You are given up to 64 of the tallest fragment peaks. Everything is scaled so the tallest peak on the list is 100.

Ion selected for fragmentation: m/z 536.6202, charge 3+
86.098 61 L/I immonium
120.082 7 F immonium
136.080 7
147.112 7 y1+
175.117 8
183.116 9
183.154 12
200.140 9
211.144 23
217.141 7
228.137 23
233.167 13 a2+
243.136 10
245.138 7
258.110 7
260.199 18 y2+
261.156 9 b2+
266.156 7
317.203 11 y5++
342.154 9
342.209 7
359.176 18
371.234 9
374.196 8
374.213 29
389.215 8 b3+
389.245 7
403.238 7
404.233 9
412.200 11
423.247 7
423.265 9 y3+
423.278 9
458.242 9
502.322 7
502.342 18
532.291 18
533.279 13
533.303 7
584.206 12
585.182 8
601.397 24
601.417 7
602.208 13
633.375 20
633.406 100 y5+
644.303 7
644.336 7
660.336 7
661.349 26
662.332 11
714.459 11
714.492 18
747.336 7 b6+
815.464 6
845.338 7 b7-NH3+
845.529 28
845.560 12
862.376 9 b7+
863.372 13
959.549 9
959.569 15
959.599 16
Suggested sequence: LFQEDNDIPLYLK
Conf.: firm
Lower-ranked matches: nothing close
Precursor error: +9.0 ppm
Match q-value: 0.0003
Source protein: Cytochrome c oxidase subunit 7A1, mitochondrial (COX7A1, P24310)
Location: 32-44
Residues the ladder does not order: L1-F2, E4-N6, P9-L10

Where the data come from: The origin of the sample is Homo sapiens. Protease used: trypsin. MS used: TripleTOF 5600.